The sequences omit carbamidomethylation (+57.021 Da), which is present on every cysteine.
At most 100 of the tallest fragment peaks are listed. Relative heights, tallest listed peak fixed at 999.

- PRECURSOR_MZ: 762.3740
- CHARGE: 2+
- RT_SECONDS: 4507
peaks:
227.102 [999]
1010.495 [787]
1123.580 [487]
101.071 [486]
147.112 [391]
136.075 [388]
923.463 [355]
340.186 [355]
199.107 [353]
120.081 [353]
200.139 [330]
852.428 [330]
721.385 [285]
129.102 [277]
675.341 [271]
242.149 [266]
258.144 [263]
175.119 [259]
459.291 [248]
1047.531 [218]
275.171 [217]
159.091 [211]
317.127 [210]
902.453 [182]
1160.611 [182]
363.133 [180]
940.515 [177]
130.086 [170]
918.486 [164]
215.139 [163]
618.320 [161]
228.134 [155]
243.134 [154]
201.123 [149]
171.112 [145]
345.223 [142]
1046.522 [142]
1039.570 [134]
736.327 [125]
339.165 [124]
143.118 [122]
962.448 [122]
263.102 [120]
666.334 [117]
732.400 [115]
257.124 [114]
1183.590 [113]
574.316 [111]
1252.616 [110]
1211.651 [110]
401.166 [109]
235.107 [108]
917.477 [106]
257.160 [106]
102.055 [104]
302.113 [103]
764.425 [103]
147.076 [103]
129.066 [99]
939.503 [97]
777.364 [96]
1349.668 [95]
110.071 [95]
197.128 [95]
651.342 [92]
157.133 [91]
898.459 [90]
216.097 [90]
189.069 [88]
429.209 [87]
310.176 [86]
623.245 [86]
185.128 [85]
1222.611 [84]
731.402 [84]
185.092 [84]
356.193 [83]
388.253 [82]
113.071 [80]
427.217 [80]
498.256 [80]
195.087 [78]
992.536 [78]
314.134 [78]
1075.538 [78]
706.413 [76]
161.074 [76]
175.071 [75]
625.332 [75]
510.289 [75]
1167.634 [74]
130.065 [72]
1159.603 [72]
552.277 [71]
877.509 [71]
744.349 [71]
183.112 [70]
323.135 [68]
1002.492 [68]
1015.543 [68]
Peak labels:
y1 147.11
y2 275.17
y3 388.25
y4 459.29
y5 574.32
y6 721.39
y7 852.43
y8 923.46
y9 1010.50
y10 1123.58
y11 1252.62
y12 1349.67
y12++ 675.34
b2 175.07
b4 401.17
y1-H2O 129.10
y1-NH3 130.09
y2-H2O 257.16
y2-NH3 258.14
y12-H2O++ 666.33
a2 147.08
internal SPE 314.13
internal PEL 340.19
internal SPEL 427.22
internal PELSA 498.26
imm(Q) 101.07
imm(E) 102.06
imm(F) 120.08
Peptide: SSPELSAMFDAIQK
Conf.: very high, 99%
Mods: none
Elemental formula: C66H106N16O23S
Calculated monoisotopic mass: 1522.7337 Da
Intensity explained: 40%
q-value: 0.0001
From protein: Cullin-associated NEDD8-dissociated protein 1-like isoform X1 (LOC116298808, A0A6P8I7D8)
Precursor neutral mass: 1522.733 Da
Stretches of unproven order: none

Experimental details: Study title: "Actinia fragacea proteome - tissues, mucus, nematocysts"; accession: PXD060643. Derived from Actinia fragacea. Experimental condition: material: nematocysts; extract: SDT buffer protein extract, trypsin digest. Protein digestion was performed with trypsin. Acquired on Q Exactive HF.